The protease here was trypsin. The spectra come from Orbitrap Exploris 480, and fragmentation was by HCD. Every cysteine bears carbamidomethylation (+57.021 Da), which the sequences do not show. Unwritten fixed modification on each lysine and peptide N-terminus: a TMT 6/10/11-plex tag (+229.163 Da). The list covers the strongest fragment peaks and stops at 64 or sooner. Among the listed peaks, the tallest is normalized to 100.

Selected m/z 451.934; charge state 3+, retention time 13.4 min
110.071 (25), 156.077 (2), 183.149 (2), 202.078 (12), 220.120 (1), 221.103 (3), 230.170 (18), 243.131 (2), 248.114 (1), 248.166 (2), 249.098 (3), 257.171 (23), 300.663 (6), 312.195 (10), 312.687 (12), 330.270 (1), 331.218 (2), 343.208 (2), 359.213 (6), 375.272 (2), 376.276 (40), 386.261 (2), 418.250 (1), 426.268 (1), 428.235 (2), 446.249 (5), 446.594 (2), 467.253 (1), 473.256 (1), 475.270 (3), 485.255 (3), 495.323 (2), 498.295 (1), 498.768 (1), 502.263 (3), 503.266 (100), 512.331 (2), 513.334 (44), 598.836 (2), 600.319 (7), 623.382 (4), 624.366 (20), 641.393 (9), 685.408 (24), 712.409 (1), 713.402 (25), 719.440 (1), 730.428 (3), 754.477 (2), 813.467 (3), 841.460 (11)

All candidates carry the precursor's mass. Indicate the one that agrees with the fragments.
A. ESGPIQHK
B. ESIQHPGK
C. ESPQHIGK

A
Totals of matched b and y ions: 13 for A, 4 for B and 4 for C.

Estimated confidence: confident
Interpreted peaks:
110.071	imm. H
230.170	whole tag
257.171	y2^2
312.687	y3-17^2
331.218	a1
359.213	b1
376.276	y1
418.250	a2
426.268	y5^2
428.235	b2-18
446.249	b2
475.270	a3
485.255	b3-18
495.323	y2-18
498.295	y7^2
503.266	b3
513.334	y2
600.319	b4
623.382	y3-18
624.366	y3-17
641.393	y3
685.408	a5
713.402	b5
754.477	y4
813.467	a6
841.460	b6